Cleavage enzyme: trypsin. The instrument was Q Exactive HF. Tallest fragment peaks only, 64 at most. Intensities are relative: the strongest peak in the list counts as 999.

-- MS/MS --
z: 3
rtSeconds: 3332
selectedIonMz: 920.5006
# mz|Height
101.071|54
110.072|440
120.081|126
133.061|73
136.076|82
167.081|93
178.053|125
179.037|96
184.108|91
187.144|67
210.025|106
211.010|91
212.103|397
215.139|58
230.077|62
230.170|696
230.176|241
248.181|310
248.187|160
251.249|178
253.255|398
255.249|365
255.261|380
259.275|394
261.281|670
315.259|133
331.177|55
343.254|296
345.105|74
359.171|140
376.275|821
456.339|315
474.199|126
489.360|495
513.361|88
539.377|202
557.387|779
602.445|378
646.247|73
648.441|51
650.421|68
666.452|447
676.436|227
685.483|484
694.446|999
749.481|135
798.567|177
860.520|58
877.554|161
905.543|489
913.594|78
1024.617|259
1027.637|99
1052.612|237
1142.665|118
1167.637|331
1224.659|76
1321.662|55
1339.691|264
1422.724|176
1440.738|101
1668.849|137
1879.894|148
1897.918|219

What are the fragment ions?
376.275,y1 +K(tmt)
489.360,y2 +I
602.445,y3 +L
749.481,y4 +M(ox)
343.254,b1 +(tmt)-I
456.339,b2 +I
557.387,b3 +T
694.446,b4 +H
905.543,b6 +PN
1052.612,b7 +F
1167.637,b8 +N(deam)
1224.659,b9 +G
1339.691,b10 +N(deam)
1440.738,b11 +T
1668.849,b13 +LD
1897.918,b15 +ND
685.483,y4-CH4SO
798.567,y5-CH4SO
913.594,y6-CH4SO
1027.637,y7-CH4SO
1142.665,y8-CH4SO
539.377,b3-H2O
676.436,b4-H2O
1422.724,b11-H2O
1879.894,b15-H2O
315.259,a1
666.452,a4
1024.617,a7
184.108,internal PN-CO
187.144,internal IT-CO
212.103,internal PN
215.139,internal IT
230.077,internal DN
345.105,internal DND
359.171,internal PNF
474.199,internal PNFN(deam)
646.247,internal PNFN(deam)GN(deam)
110.072,Imm-H
120.081,Imm-F
230.170,whole tag

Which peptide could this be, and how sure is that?
  (tmt)-IITHPNFN(deam)GN(deam)TLDNDIM(ox)LIK(tmt), probability 98%

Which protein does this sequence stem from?
Trypsin (P00761, Sus scrofa), residues 78 to 97.

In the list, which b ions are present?
b1, b2, b3, b4, b6, b7, b8, b9, b10, b11, b13 and b15.